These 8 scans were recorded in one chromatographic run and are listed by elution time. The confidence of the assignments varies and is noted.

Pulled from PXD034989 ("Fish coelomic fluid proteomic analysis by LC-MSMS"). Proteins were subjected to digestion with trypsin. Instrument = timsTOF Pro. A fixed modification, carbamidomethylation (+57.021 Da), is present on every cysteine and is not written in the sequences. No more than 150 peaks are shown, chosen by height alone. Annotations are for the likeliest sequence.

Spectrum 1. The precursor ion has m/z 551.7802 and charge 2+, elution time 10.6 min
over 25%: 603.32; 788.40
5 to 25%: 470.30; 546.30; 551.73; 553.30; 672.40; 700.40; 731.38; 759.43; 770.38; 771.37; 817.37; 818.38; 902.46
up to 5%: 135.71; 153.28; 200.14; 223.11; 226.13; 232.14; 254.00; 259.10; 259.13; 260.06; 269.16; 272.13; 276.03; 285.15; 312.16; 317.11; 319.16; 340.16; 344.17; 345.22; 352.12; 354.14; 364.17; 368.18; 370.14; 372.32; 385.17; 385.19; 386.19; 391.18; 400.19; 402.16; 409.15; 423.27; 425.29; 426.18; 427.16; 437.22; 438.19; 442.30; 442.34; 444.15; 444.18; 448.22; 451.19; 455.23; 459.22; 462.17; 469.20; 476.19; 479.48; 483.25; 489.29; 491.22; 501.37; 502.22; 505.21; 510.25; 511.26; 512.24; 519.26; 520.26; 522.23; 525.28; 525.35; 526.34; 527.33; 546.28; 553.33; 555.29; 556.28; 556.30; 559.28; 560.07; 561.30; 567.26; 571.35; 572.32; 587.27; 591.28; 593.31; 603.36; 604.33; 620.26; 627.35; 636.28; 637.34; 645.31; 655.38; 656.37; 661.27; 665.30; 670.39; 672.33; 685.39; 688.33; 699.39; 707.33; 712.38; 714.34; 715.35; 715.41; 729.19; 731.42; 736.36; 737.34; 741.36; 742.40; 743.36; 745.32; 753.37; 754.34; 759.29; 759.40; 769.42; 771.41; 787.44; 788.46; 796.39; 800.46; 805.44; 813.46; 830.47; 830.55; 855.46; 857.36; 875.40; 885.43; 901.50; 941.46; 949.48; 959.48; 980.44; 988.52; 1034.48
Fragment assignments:
y2	232.14
y3	345.22
y5	546.30
y6	603.32
y7	731.38
y8	788.40
y9	901.50
y10	988.52
y7-17	714.34
y8-18	770.38
internal GSN	259.10
Leading candidate: GGSIGQGSNIGR (good)
Precursor mass error: -6.2 ppm

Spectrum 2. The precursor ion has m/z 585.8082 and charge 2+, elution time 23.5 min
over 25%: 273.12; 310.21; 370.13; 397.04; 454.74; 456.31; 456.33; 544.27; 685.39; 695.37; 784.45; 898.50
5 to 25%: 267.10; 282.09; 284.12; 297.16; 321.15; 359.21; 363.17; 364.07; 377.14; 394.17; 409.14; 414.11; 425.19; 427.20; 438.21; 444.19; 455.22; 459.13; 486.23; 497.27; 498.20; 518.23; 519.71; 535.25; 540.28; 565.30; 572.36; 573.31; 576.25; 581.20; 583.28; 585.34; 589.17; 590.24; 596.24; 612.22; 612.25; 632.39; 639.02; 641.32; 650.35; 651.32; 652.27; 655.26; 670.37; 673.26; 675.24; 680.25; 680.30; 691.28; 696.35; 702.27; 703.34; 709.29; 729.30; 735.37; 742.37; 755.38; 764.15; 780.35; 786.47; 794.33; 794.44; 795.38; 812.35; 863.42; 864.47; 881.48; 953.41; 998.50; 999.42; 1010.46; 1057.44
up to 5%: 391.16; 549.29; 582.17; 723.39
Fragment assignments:
y4	456.31
y6	685.39
y7	784.45
y8	898.50
b3	273.12
b5	486.23
b8	812.35
y8-17	881.48
b4-17	370.13
b8-18	794.33
Leading candidate: SGQNVNDPVLK (fair)

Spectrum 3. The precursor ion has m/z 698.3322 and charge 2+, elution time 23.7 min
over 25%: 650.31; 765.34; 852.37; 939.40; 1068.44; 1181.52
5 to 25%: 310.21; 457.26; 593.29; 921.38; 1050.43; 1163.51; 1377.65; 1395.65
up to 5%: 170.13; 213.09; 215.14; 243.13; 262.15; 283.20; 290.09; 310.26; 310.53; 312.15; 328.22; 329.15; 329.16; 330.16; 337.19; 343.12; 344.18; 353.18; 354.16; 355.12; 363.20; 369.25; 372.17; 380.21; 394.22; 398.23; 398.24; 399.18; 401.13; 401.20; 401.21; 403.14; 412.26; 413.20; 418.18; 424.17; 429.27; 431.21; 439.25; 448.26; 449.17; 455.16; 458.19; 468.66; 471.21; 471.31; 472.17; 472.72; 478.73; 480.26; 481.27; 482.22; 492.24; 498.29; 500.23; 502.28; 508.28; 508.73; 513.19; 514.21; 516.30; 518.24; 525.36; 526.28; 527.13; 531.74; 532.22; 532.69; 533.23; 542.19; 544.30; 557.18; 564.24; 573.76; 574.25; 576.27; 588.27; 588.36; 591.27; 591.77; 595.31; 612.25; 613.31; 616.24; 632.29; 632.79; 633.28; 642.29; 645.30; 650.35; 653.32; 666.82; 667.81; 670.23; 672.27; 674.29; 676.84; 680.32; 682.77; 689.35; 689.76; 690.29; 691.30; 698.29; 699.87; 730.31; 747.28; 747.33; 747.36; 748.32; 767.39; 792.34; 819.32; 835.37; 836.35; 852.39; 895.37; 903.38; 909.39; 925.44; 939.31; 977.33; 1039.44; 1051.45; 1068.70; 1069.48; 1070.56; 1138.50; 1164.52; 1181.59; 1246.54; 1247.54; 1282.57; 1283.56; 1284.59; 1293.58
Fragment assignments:
y2	262.15
y3	363.20
y4	492.24
y5	593.29
y6	650.31
y7	765.34
y8	852.37
y9	939.40
y10	1068.44
y11	1181.52
y11^2+	591.27
y12	1282.57
b2	215.14
b3	328.22
b4	457.26
b5	544.30
y7-18	747.33
y9-18	921.38
y10-18	1050.43
y11-18	1163.51
y12-18^2+	632.79
b3-18	310.21
b4-18	439.25
b5-18	526.28
b6-18	613.31
a4	429.27
a5	516.30
precursor	1395.65
internal LES	330.16
internal TLE	344.18
internal DGTE	403.14
internal TLES	431.21
y11^2+ isotope	591.77
y12-18^2+ isotope	633.28
y11-18 isotope	1164.52
Leading candidate: LTLESSDGTETSR (firm)
Precursor mass error: -1.9 ppm

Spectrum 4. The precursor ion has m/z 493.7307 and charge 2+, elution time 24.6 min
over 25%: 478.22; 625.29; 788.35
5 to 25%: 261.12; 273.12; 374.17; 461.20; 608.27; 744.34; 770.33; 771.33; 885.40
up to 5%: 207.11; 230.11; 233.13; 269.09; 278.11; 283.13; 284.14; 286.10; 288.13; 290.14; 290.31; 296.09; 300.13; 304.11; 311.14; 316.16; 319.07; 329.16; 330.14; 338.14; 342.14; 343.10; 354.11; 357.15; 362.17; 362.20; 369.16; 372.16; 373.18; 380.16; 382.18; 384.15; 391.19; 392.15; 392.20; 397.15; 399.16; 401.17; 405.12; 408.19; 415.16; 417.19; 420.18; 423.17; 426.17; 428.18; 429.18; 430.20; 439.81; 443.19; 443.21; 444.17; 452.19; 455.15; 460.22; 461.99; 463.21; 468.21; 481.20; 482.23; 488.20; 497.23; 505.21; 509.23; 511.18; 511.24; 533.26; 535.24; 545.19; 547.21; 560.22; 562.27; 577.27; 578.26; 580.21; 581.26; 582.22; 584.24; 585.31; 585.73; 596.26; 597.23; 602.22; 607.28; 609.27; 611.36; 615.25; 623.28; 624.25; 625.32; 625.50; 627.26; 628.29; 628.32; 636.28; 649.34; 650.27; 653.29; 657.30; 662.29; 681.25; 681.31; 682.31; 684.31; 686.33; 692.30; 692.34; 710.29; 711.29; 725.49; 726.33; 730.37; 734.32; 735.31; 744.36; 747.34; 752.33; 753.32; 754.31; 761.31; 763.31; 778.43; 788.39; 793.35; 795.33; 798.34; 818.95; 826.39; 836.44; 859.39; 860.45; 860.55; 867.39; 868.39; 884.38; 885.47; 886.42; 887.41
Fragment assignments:
y2	290.14
y3	391.19
y4	478.22
y5	625.29
y6	788.35
y7	885.40
y7^2+	443.21
b3	362.17
b4	509.23
b5	596.26
y2-17	273.12
y3-18	373.18
y3-17	374.17
y4-18	460.22
y4-17	461.20
y5-18	607.28
y5-17	608.27
y6-18	770.33
y7-18	867.39
b5-18	578.26
internal PY-28	233.13
internal PY	261.12
internal YF	311.14
internal PYF	408.19
internal PYFSTD	711.29
y5-17 isotope	609.27
y6-18 isotope	771.33
y7-18 isotope	868.39
Leading candidate: TPYFSTDR (good)
Precursor mass error: -3.7 ppm

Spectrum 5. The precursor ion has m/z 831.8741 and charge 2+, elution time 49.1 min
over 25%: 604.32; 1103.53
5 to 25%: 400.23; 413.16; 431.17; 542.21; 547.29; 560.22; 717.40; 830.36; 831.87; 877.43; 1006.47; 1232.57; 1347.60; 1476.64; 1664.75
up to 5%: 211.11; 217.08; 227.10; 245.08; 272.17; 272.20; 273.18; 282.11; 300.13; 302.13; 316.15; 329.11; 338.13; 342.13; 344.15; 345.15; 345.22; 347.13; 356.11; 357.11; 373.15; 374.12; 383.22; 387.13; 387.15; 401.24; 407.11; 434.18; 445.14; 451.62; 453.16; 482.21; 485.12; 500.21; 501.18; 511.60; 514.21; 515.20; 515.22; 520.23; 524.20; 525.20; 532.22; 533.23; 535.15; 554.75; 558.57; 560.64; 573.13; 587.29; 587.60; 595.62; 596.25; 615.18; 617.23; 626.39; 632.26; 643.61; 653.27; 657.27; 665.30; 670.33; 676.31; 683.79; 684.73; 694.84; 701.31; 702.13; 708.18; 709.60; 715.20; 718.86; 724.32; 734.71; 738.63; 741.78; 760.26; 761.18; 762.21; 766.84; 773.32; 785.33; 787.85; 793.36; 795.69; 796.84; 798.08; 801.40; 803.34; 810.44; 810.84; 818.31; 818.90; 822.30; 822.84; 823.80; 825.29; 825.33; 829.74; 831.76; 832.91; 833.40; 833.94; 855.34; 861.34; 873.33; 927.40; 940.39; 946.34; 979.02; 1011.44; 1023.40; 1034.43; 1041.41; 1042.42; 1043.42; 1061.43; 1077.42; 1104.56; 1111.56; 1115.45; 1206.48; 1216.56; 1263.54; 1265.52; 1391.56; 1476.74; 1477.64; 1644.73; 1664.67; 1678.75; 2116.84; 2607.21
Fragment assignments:
y9	1103.53
y10	1232.57
b2	217.08
b4	431.17
b5	560.22
b4-18	413.16
b5-18	542.21
a5	532.22
precursor^2+	831.87
internal TDV	316.15
internal EED-18	356.11
internal EED	374.12
Leading candidate: DTDVEEEDSIQNIR (tentative)

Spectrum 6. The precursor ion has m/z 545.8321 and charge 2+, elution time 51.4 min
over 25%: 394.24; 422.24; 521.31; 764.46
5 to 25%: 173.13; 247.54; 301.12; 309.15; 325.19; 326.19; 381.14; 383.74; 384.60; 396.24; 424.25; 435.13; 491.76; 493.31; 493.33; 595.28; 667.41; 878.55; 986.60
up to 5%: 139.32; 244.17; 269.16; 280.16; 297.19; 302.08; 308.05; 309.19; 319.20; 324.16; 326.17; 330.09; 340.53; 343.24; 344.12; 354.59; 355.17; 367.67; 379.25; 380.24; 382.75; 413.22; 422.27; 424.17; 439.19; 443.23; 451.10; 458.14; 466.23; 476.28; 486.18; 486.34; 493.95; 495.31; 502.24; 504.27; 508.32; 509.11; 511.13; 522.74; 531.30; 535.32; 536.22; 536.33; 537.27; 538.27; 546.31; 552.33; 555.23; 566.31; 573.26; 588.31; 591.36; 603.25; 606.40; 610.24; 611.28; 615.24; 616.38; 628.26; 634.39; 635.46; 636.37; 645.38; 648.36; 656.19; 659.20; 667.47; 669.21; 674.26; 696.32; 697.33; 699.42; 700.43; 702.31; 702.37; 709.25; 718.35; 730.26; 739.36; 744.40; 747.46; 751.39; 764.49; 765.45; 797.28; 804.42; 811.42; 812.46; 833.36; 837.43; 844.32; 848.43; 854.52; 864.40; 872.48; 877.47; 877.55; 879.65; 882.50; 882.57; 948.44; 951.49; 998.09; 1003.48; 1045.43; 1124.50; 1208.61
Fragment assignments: no ion series assigned
Leading candidate: not identified

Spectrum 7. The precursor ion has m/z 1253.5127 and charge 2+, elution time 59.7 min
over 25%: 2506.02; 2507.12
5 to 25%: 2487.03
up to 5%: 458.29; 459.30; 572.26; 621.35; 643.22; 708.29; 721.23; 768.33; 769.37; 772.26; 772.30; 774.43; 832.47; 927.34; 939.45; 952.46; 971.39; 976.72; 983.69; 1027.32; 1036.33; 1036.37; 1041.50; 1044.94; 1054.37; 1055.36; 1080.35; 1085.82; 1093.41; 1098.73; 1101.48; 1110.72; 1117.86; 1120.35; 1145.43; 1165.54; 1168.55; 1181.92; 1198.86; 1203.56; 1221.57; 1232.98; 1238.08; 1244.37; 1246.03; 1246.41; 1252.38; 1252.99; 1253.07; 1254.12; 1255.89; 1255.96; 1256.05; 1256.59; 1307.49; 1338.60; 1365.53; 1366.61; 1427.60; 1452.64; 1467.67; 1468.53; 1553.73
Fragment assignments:
y4	458.29
y5	621.35
y8	952.46
y12	1452.64
y18^2+	1044.94
b10	1054.37
b8-18	772.26
b10-18	1036.37
precursor	2506.02
y4 isotope	459.30
Leading candidate: GCAEGDEAYTSYYSDTDYPITK (tentative)

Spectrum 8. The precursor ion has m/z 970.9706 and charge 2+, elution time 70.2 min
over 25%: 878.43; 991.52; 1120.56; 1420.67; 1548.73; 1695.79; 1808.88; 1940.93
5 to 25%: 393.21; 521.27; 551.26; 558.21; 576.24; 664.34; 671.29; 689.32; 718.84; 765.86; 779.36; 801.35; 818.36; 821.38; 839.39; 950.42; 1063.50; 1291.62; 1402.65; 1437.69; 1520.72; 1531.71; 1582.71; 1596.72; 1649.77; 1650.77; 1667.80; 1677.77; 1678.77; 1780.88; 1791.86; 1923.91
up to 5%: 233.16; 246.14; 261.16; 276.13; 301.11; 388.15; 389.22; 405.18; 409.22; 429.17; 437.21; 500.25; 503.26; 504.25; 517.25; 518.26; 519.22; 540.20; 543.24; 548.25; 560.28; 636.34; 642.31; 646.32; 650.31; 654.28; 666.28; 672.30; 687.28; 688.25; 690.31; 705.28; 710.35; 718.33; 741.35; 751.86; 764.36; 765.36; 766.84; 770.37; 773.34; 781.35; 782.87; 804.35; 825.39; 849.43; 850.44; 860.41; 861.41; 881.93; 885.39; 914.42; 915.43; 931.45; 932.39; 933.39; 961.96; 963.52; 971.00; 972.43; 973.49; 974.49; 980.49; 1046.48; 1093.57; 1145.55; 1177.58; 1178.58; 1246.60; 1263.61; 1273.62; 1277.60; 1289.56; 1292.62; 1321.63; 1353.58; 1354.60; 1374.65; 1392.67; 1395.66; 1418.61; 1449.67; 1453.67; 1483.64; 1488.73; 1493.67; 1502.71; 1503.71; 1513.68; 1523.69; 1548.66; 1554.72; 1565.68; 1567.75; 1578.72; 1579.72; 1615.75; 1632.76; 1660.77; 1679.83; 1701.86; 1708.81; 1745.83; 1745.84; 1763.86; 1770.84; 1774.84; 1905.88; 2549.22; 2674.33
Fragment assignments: no ion series assigned
Leading candidate: no confident match